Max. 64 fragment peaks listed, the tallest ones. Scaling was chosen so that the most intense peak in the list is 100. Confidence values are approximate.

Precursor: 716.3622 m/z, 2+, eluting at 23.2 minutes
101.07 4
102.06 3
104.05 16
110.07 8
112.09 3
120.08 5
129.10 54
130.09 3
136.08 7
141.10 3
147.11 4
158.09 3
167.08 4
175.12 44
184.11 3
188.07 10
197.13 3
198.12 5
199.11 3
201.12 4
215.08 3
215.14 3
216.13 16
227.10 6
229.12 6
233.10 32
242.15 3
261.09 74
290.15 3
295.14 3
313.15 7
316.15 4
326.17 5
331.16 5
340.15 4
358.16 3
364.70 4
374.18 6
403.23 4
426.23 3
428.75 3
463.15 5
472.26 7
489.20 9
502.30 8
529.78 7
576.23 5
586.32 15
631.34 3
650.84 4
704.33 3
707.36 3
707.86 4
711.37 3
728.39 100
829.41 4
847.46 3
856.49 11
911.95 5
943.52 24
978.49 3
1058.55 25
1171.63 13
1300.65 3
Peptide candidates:
1. MEIDSKPEVLDR [0.99]
Molecular formula: C60H102N16O22S; Theoretical neutral mass: 1430.7075 Da; Share of listed intensity explained: 78%; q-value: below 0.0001; Order taken from the database: none
Labelled peaks:
  102.06 imm. E
  104.05 imm. M
  112.09 imm. R-17
  158.09 y1-17
  175.12 y1
  198.12 internal-SK-18
  199.11 internal-PE-28
  201.12 internal-ID-28
  216.13 internal-SK
  227.10 internal-PE
  229.12 internal-ID
  233.10 a2
  261.09 b2
  290.15 y2
  313.15 internal-DSK-18
  316.15 internal-IDS
  326.17 internal-PEV
  331.16 internal-DSK
  340.15 internal-EID-18
  358.16 internal-EID
  364.70 y6^2
  374.18 b3
  403.23 y3
  428.75 y7^2
  472.26 y8^2
  489.20 b4
  502.30 y4
  529.78 y9^2
  576.23 b5
  586.32 y10^2
  631.34 y5
  650.84 y11^2
  704.33 b6
  707.36 p-18^2
  707.86 p-18^2 M+1
  711.37 y6-17
  728.39 y6
  856.49 y7
  943.52 y8
  1058.55 y9
  1171.63 y10

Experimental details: The peptides come from proteins digested with trypsin. Data were collected on Q Exactive.